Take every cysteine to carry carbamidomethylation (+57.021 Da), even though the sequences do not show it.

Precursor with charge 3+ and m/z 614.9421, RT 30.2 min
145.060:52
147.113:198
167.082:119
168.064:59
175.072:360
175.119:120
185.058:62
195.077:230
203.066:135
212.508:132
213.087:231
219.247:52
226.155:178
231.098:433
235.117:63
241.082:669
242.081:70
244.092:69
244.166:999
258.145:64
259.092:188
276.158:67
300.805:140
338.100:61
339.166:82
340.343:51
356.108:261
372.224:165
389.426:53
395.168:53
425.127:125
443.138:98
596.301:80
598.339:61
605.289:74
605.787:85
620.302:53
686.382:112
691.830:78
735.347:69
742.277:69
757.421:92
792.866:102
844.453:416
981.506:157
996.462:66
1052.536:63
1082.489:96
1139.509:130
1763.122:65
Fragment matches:
244.17  y2
241.08  b2-H2O
231.10  a2
844.45  y9
175.07  internal-DS-CO
356.11  b3-H2O
147.11  y1
259.09  b2
226.16  y2-H2O
372.22  y4
981.51  y10
203.07  internal-DS
686.38  y7
792.87  y17^2
443.14  b4-H2O
757.42  y8
691.83  y15^2
735.35  y16^2
258.15  internal-ASV
1052.54  y11
395.17  internal-GEAH
145.06  internal-SG
Match: EEDSGSGEAHSASVQGAPK
Match confidence: 0.99
Elemental formula: C73H115N23O33 | Explained intensity: 66% | Order not fixed by the main ion series: G5-E8, S13-Q15, G16-A17

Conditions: The sample was sourced from Rattus norvegicus. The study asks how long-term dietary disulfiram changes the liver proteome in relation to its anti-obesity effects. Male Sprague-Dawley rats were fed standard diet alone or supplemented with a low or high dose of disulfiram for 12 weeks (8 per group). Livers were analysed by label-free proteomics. Conditions of this sample: strain: Sprague-Dawley; material: liver; treatment: disulfiram; dose: 100 mg/kg body weight; medium: standard diet; time: 12 weeks. Cleaved with trypsin. Fragmentation was carried out by HCD, with Q Exactive as the instrument.